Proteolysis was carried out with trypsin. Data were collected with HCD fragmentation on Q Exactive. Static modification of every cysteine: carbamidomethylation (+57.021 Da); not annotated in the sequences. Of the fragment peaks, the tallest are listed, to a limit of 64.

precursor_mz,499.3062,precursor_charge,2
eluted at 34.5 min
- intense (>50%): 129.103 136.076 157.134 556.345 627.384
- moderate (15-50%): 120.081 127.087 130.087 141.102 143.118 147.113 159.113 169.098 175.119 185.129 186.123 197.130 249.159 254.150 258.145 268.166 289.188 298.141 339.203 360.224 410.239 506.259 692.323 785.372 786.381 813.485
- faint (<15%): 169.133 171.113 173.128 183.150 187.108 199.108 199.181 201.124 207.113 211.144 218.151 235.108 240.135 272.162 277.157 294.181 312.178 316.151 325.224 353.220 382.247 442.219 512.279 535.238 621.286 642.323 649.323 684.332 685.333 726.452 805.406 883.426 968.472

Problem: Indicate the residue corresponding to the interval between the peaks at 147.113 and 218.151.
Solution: The gap comes to 71.038. The residue that fits is alanine (A), residue mass 71.037.

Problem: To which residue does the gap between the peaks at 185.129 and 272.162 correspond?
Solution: Delta = 87.033; match: serine (S) (residue mass 87.032).

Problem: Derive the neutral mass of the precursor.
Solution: The value is 996.598 Da, the product of (m/z − 1.00728) and 2.

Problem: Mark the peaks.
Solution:
147.113	y1
218.151	y2
289.188	y3
360.224	y4
556.345	y6
627.384	y7
726.452	y8
813.485	y9
185.129	b2
272.162	b3
129.103	y1-H2O
130.087	y1-NH3
201.124	y2-NH3
254.150	b3-H2O
353.220	b4-H2O
157.134	a2
240.135	int(SVA-H2O)
258.145	int(SVA)
268.166	int(VAP)
339.203	int(APVA)
410.239	int(PVAAA)

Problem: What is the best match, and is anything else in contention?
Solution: ALSVAPVAAAK
Reliability: very strong

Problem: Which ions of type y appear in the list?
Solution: y1, y2, y3, y4, y6, y7, y8 and y9.

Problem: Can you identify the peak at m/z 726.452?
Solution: The signal at m/z 726.452 corresponds to y8, namely the last 8 residues (VAPVAAAK), charge 1+.